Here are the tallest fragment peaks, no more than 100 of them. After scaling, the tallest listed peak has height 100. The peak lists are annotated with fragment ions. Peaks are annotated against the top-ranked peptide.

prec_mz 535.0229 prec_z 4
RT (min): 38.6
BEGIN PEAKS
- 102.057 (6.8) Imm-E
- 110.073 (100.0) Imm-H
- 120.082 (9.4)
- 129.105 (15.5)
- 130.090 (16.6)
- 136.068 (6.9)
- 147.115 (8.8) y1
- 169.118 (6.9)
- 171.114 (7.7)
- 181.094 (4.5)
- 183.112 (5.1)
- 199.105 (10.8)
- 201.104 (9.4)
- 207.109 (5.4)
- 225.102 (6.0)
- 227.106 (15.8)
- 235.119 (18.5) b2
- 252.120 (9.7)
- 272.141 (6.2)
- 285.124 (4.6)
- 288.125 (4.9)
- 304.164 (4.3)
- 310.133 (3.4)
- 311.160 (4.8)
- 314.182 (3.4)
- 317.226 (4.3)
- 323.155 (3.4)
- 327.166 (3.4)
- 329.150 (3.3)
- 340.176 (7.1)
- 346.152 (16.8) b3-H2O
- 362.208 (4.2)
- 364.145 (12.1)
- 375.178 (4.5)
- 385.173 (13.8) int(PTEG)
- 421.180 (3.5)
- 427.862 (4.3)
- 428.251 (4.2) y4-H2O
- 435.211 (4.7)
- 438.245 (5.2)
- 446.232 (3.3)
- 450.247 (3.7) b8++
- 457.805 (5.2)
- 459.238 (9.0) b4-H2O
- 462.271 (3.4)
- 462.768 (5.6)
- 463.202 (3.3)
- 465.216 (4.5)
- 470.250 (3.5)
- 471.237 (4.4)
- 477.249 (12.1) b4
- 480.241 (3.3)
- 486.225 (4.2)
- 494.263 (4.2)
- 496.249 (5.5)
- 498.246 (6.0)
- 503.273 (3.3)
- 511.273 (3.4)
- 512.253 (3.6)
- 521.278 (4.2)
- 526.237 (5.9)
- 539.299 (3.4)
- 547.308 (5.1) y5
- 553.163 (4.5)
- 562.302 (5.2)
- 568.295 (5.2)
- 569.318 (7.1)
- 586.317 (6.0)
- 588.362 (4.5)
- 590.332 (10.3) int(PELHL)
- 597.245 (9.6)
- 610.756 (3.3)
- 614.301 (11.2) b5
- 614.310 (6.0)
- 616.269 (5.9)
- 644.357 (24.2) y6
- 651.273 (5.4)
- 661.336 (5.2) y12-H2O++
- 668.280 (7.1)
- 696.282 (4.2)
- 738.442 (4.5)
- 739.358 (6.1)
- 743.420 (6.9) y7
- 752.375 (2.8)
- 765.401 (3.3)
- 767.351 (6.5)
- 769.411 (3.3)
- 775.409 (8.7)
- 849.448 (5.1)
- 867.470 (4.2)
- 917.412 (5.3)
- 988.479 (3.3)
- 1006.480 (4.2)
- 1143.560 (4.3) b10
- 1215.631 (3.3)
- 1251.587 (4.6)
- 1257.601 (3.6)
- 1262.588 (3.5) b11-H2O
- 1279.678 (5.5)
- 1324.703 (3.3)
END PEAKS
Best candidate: HPELHLATEDHNVPTEGIK
Match confidence: 99%
Lower-ranked matches: none in contention
Mods: none | Molecular formula: C93H145N27O31 | Calculated mass: 2136.0600 Da | Share of listed intensity explained: 37% | Observed mass: 2136.062 Da | Order not shown by the fragments: H1-P2, E3-L4, L6-T8, E9-D10, H11-N12, T15-I18

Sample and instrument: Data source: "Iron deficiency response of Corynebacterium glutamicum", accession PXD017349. The sample comes from Corynebacterium glutamicum ATCC 13032. Recorded for this sample: strain: ATCC 13032; genotype: wild type; material: cells; medium: glucose minimal medium; time: late exponential phase; treatment: regular iron; dose: 36 µM iron. The digestion used trypsin. Note that the instrument was TripleTOF 6600.